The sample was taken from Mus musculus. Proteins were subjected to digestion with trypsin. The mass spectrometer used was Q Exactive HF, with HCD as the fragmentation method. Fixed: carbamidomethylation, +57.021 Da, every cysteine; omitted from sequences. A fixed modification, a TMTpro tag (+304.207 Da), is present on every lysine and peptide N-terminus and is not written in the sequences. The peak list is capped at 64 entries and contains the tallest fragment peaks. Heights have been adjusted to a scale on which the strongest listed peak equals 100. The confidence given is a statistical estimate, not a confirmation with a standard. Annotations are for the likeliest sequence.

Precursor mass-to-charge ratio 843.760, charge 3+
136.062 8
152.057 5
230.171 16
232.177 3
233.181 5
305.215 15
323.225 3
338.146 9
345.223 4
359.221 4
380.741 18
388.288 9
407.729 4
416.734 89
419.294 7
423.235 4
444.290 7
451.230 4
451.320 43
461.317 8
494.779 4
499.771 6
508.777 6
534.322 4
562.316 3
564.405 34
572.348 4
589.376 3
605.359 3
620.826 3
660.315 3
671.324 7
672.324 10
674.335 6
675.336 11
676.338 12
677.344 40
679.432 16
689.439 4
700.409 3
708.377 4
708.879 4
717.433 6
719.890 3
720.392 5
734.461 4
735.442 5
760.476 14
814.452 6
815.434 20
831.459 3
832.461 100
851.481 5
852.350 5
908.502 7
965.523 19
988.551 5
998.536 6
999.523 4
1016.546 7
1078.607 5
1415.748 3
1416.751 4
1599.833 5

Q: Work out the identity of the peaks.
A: y1 (451.32); y2 (564.41); y3 (679.43); y5 (851.48); y6 (908.50); y7 (965.52); y8 (1078.61); b1 (461.32); b2 (589.38); b3 (717.43); b3 2+ (359.22); b4 (832.46); b4 2+ (416.73); b6 (1016.55); b6 2+ (508.78); y10-H2O 2+ (671.32); y12-H3PO4 (1415.75); y12-H3PO4 2+ (708.38); y14-H3PO4 (1599.83); b2-NH3 (572.35); b3-NH3 (700.41); b4-H2O (814.45); b4-NH3 (815.43); b4-H2O 2+ (407.73); b6-H2O (998.54); b6-NH3 (999.52); b6-H2O 2+ (499.77); b10-H3PO4 2+ (677.34); a3 (689.44); a6 (988.55); intact tag (305.22); y12-H3PO4 2+ 13C (708.88); y12-H3PO4 13C (1416.75)

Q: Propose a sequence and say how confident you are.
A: RQQDPSPGS[Phospho]NLGGGDDLK
Probability correct: 99%